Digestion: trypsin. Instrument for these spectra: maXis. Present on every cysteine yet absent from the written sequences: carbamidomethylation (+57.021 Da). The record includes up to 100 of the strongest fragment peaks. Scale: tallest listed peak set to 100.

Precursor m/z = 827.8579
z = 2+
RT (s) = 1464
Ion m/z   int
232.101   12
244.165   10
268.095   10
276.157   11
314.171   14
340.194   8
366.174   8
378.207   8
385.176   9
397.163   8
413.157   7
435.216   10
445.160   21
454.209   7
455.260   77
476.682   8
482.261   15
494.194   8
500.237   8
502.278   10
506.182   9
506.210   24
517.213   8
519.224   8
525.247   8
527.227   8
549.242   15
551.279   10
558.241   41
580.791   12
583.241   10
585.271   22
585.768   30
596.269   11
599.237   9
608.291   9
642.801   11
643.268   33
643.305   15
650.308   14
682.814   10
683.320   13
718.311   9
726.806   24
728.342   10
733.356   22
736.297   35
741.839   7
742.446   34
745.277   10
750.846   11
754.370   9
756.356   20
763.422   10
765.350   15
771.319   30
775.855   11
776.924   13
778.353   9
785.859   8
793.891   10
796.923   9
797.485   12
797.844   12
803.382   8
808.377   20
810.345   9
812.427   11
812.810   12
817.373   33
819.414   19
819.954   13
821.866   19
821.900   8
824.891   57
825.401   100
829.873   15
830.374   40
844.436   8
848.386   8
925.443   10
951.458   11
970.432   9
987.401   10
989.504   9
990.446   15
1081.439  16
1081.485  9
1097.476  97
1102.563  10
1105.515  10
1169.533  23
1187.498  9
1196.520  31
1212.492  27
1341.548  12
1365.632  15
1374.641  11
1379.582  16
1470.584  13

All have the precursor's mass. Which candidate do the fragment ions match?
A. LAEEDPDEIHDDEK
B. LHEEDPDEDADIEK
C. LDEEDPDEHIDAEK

Best fit: A

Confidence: 99%
Ions assigned:
276.16: y2
506.21: y4
643.27: y5
756.36: y6
1097.48: y9
549.24: y9++
1212.49: y10
1341.55: y11
1470.58: y12
771.32: y13++
314.17: b3
558.24: b5
445.16: int(AEED)